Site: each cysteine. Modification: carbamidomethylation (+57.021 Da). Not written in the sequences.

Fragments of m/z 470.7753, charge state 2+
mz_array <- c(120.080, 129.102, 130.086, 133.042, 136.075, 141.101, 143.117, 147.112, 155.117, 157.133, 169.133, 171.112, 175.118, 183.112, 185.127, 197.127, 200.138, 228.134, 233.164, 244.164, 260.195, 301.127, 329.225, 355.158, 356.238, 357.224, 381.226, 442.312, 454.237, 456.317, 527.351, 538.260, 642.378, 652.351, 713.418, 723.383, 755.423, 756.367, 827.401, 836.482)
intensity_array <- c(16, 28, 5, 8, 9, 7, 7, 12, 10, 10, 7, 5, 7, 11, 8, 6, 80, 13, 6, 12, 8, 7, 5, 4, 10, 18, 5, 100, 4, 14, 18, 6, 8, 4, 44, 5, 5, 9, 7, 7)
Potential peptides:
  NIADAPVLK 99%
Elemental formula: C42H73N11O13
Precursor mass error: -3.1 ppm
Backbone bonds with an ion: 6 of 8
Observed mass: 939.536 Da
Residues whose order the peaks leave open: N1-I2, P6-V7
What each peak is: 129.102 [y1-H2O]; 130.086 [y1-NH3]; 147.112 [y1]; 200.138 [a2]; 228.134 [b2]; 260.195 [y2]; 355.158 [internal-ADAP]; 456.317 [y4]; 527.351 [y5]; 642.378 [y6]; 713.418 [y7]

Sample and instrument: The origin of the sample is Caenorhabditis elegans. Recorded for this sample: material: embryos; treatment: heat stress (26 °C); extract: GFP-Trap immunoprecipitation. The digestion used trypsin. The spectra come from Orbitrap Exploris 480, and fragmentation was by HCD.